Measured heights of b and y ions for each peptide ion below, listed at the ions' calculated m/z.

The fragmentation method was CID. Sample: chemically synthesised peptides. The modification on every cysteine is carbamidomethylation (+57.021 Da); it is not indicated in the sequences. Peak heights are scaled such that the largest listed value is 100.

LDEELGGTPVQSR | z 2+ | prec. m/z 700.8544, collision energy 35
<peaks>
m/z: 801.421 | RelativeIntensity: 100 | id: y8
m/z: 586.331 | RelativeIntensity: 94 | id: y5
m/z: 744.400 | RelativeIntensity: 37 | id: y7
m/z: 815.378 | RelativeIntensity: 34 | id: b8
m/z: 914.505 | RelativeIntensity: 34 | id: y9
m/z: 600.288 | RelativeIntensity: 33 | id: b5
m/z: 586.799 | RelativeIntensity: 27 | id: y11(2+)
m/z: 1139.558 | RelativeIntensity: 25 | id: b11
m/z: 657.309 | RelativeIntensity: 24 | id: b6
m/z: 487.203 | RelativeIntensity: 22 | id: b4
m/z: 644.312 | RelativeIntensity: 15 | id: y12(2+)
m/z: 687.378 | RelativeIntensity: 14 | id: y6
m/z: 390.210 | RelativeIntensity: 11 | id: y3
m/z: 714.330 | RelativeIntensity: 5 | id: b7
m/z: 1011.499 | RelativeIntensity: 5 | id: b10
m/z: 1043.548 | RelativeIntensity: 5 | id: y10
m/z: 262.151 | RelativeIntensity: 4 | id: y2
m/z: 358.161 | RelativeIntensity: 4 | id: b3
m/z: 372.704 | RelativeIntensity: 4 | id: y7(2+)
m/z: 229.118 | RelativeIntensity: 3 | id: b2
m/z: 912.431 | RelativeIntensity: 3 | id: b9
m/z: 489.278 | RelativeIntensity: 2 | id: y4
m/z: 522.278 | RelativeIntensity: 2 | id: y10(2+)
</peaks>

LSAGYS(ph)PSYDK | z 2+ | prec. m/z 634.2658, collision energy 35
<peaks>
m/z: 534.208 | RelativeIntensity: 100 | id: y9(2+)
m/z: 609.288 | RelativeIntensity: 51 | id: y5
m/z: 1067.408 | RelativeIntensity: 35 | id: y9
m/z: 776.286 | RelativeIntensity: 34 | id: y6
m/z: 996.371 | RelativeIntensity: 33 | id: y8
m/z: 577.724 | RelativeIntensity: 18 | id: y10(2+)
m/z: 939.350 | RelativeIntensity: 14 | id: y7
m/z: 492.245 | RelativeIntensity: 13 | id: b5
m/z: 1154.440 | RelativeIntensity: 10 | id: y10
m/z: 201.123 | RelativeIntensity: 9 | id: b2
m/z: 262.140 | RelativeIntensity: 9 | id: y2
m/z: 425.203 | RelativeIntensity: 8 | id: y3
m/z: 1121.419 | RelativeIntensity: 7 | id: b10
m/z: 329.182 | RelativeIntensity: 6 | id: b4
m/z: 1006.392 | RelativeIntensity: 5 | id: b9
m/z: 470.178 | RelativeIntensity: 4 | id: y7(2+)
m/z: 498.689 | RelativeIntensity: 4 | id: y8(2+)
m/z: 512.235 | RelativeIntensity: 4 | id: y4
m/z: 843.328 | RelativeIntensity: 3 | id: b8
m/z: 272.160 | RelativeIntensity: 2 | id: b3
m/z: 659.244 | RelativeIntensity: 2 | id: b6
m/z: 305.148 | RelativeIntensity: 1 | id: y5(2+)
m/z: 388.647 | RelativeIntensity: 1 | id: y6(2+)
</peaks>

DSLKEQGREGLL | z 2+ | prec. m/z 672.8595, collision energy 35
<peaks>
m/z: 901.474 | RelativeIntensity: 100 | id: y8
m/z: 615.346 | RelativeIntensity: 68 | id: y11(2+)
m/z: 772.431 | RelativeIntensity: 48 | id: y7
m/z: 515.288 | RelativeIntensity: 46 | id: y9(2+)
m/z: 644.373 | RelativeIntensity: 37 | id: y6
m/z: 571.830 | RelativeIntensity: 23 | id: y10(2+)
m/z: 607.312 | RelativeIntensity: 20 | id: b11(2+)
m/z: 1029.569 | RelativeIntensity: 17 | id: y9
m/z: 573.288 | RelativeIntensity: 16 | id: b5
m/z: 914.469 | RelativeIntensity: 8 | id: b8
m/z: 522.259 | RelativeIntensity: 7 | id: b9(2+)
m/z: 587.351 | RelativeIntensity: 6 | id: y5
m/z: 701.346 | RelativeIntensity: 6 | id: b6
m/z: 550.770 | RelativeIntensity: 5 | id: b10(2+)
m/z: 444.245 | RelativeIntensity: 4 | id: b4
m/z: 457.738 | RelativeIntensity: 4 | id: b8(2+)
m/z: 316.150 | RelativeIntensity: 2 | id: b3
m/z: 1043.512 | RelativeIntensity: 2 | id: b9
m/z: 1100.533 | RelativeIntensity: 2 | id: b10
m/z: 758.368 | RelativeIntensity: 1 | id: b7
m/z: 1142.653 | RelativeIntensity: 1 | id: y10
</peaks>

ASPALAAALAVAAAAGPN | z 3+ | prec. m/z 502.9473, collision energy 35
<peaks>
m/z: 358.172 | RelativeIntensity: 100 | id: y4
m/z: 571.283 | RelativeIntensity: 34 | id: y7
m/z: 429.209 | RelativeIntensity: 33 | id: y5
m/z: 653.362 | RelativeIntensity: 15 | id: b8
m/z: 670.352 | RelativeIntensity: 15 | id: y8
m/z: 837.483 | RelativeIntensity: 14 | id: b10
m/z: 511.287 | RelativeIntensity: 11 | id: b6
m/z: 766.446 | RelativeIntensity: 11 | id: b9
m/z: 440.250 | RelativeIntensity: 10 | id: b5
m/z: 582.325 | RelativeIntensity: 9 | id: b7
m/z: 327.166 | RelativeIntensity: 8 | id: b4
m/z: 741.389 | RelativeIntensity: 5 | id: y9
m/z: 936.551 | RelativeIntensity: 5 | id: b11
m/z: 159.076 | RelativeIntensity: 4 | id: b2
m/z: 1078.625 | RelativeIntensity: 4 | id: b13
m/z: 1007.588 | RelativeIntensity: 2 | id: b12
</peaks>